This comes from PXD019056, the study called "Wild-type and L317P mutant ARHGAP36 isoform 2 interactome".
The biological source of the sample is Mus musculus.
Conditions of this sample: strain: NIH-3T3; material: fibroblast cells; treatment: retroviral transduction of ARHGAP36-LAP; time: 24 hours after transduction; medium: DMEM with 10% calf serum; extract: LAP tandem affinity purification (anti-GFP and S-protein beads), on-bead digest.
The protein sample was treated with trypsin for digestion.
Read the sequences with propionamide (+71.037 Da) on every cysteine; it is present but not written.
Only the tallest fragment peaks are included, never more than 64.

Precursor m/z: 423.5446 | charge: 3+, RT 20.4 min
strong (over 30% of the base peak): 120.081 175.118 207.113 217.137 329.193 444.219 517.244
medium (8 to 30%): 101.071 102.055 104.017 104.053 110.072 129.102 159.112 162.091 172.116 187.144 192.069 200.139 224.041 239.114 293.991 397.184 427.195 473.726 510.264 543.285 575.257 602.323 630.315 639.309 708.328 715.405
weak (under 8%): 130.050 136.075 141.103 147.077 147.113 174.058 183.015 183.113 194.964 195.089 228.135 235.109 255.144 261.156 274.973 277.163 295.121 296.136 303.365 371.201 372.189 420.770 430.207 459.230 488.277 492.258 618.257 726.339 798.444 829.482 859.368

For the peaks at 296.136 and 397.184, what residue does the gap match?
Subtraction gives 101.048, which matches the residue mass of threonine (T) (101.048).

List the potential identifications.
THGTLESVN[+0.9840]GPR (99%)

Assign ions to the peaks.
102.055 [immonium E], 110.072 [immonium H], 175.118 [y1], 239.114 [b2], 255.144 [y2-NH3], 296.136 [b3], 329.193 [y3], 397.184 [b4], 427.195 [y4-NH3], 444.219 [y4], 492.258 [b5-H2O], 510.264 [b5], 543.285 [y5], 630.315 [y6], 639.309 [b6], 708.328 [b7-H2O], 726.339 [b7]

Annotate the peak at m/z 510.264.
The peak at m/z 510.264 is b5: the first 5 residues (THGTL), charge 1+.

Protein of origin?
Neurotrophic factor BDNF precursor form (Bdnf, P21237), residues 39 to 50; the same sequence is also encoded elsewhere (other genes: 1).